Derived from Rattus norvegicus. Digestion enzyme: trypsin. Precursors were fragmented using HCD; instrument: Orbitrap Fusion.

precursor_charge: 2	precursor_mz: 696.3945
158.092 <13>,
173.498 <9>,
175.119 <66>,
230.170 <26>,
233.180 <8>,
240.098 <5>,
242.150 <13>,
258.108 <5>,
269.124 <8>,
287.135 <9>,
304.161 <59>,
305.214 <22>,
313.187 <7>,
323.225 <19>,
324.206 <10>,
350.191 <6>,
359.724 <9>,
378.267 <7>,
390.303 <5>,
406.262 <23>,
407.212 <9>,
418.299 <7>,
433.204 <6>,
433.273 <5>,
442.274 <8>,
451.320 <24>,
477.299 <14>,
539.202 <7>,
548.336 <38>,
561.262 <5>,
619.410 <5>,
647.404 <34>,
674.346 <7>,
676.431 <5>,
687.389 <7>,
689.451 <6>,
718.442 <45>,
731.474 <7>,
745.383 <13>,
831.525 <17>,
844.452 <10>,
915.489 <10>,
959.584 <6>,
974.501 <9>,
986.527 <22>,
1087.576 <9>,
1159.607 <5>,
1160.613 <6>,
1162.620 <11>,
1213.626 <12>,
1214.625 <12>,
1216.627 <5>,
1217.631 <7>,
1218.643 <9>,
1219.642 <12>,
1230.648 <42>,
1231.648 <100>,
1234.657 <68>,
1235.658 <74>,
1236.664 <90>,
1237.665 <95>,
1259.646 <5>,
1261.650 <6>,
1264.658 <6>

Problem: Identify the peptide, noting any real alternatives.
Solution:
  (tmtpro)-TAAVALQEER (99%)

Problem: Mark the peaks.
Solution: 175.119 y1 | 304.161 y2 | 433.204 y3 | 561.262 y4 | 674.346 y5 | 745.383 y6 | 844.452 y7 | 915.489 y8 | 986.527 y9 | 406.262 b1 | 477.299 b2 | 548.336 b3 | 647.404 b4 | 718.442 b5 | 831.525 b6 | 959.584 b7 | 158.092 y1-NH3 | 287.135 y2-NH3 | 378.267 a1 | 619.410 a4 | 687.389 parent-H2O(2+) | 242.150 internal AAV | 313.187 internal ALQ | 305.214 whole tag

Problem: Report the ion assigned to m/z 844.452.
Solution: m/z 844.452 = y7; the last 7 residues (VALQEER), charge 1+.

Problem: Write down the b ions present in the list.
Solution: b1, b2, b3, b4, b5, b6 and b7.